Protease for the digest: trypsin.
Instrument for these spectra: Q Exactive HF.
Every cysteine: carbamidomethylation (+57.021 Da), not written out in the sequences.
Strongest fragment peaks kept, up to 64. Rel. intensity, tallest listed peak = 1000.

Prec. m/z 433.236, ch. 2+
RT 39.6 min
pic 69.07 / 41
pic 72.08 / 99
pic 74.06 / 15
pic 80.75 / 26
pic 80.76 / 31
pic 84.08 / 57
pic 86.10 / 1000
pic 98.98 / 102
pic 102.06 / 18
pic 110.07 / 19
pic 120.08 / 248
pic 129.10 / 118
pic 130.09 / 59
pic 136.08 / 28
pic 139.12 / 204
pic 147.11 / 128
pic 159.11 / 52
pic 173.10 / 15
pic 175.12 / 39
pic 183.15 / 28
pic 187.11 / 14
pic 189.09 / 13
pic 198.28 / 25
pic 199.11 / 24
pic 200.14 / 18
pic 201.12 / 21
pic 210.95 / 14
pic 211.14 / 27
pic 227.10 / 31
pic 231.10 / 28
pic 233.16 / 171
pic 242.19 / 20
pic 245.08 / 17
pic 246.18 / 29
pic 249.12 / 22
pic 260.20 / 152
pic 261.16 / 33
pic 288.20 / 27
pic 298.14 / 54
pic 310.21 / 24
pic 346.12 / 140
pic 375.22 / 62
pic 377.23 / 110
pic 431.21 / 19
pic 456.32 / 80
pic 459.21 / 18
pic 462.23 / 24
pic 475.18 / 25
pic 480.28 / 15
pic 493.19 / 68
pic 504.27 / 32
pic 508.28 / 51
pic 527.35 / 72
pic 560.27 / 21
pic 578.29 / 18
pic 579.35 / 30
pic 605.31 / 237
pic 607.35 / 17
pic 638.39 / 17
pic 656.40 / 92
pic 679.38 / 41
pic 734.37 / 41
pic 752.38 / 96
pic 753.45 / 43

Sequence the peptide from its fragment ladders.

The 2+ precursor ion, m/z 433.236, has neutral mass 864.457 Da.

y series, C-terminal residue first, counted from water plus a proton (19.018):
y1 147.11: +128.09 = K
y2 260.20: +113.09 = L/I
y3 375.22: +115.02 = D
y4 504.27: +129.05 = E
y5 605.31: +101.04 = T
y6 752.38: +147.07 = F
Delta (MH+ - last y): 113.08 = L/I

Assigned peptide IFTEDLK, theoretical mass 864.459 Da. These steps cannot tell L from I.

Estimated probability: 99%
Identified fragments:
immonium T 74.06
immonium K-17 84.08
immonium L/I 86.10
immonium E 102.06
immonium F 120.08
y1-18 129.10
y1-17 130.09
y1 147.11
int(TE) 231.10
a2 233.16
y2-18 242.19
int(ED) 245.08
int(FT) 249.12
y2 260.20
b2 261.16
int(TED) 346.12
y3 375.22
int(TEDL) 459.21
int(FTED) 493.19
y4 504.27
y5 605.31
y6-18 734.37
y6 752.38
Probably co-isolated: LPEAPLVK, 2+, precursor 433.77. Ions: b2 211.14, y2 246.18, y4 456.32, b5 508.28, y5 527.35, y6 656.40, y7 753.45